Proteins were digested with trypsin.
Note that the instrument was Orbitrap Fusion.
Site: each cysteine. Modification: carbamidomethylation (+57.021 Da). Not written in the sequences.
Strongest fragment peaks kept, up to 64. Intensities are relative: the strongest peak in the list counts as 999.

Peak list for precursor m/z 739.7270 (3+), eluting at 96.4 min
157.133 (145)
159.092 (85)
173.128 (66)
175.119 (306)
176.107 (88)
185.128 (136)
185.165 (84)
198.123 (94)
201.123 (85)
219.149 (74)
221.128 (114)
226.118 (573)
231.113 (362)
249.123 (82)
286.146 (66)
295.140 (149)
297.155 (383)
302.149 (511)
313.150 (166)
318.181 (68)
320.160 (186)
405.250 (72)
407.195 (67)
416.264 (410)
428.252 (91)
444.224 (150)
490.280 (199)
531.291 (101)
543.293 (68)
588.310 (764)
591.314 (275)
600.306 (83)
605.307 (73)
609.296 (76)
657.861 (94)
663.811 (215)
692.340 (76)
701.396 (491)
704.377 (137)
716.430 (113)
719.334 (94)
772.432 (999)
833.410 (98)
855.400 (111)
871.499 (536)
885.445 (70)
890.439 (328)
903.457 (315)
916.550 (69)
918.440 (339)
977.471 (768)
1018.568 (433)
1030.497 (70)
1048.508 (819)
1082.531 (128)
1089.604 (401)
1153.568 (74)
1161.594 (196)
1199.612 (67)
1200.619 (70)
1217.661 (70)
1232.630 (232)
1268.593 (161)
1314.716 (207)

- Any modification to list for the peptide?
  The answer is no.

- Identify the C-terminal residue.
  Arginine (R).

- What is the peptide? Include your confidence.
  * LAKDYPSQPQAFVALGDLQR: firm, 99%

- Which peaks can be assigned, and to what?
    157.133 a2
  175.119 y1
  185.128 b2
  198.123 int(QP-CO)
  226.118 int(QP)
  295.140 int(PSQ-H2O)
  297.155 int(PQA)
  313.150 int(PSQ)
  318.181 int(AFV)
  407.195 int(KDY)
  416.264 y3
  428.252 b4
  444.224 int(PQAF)
  531.291 y4
  543.293 int(PQAFV)
  588.310 y5
  591.314 b5
  600.306 b11 2+
  609.296 int(PSQPQA)
  657.861 y12 2+
  701.396 y6
  772.432 y7
  871.499 y8
  885.445 b8-H2O
  903.457 b8
  1018.568 y9
  1089.604 y10
  1199.612 b11
  1200.619 b11 iso1
  1217.661 y11
  1314.716 y12

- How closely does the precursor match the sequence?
  The calculated m/z is 739.7269, so the error is +0.1 ppm.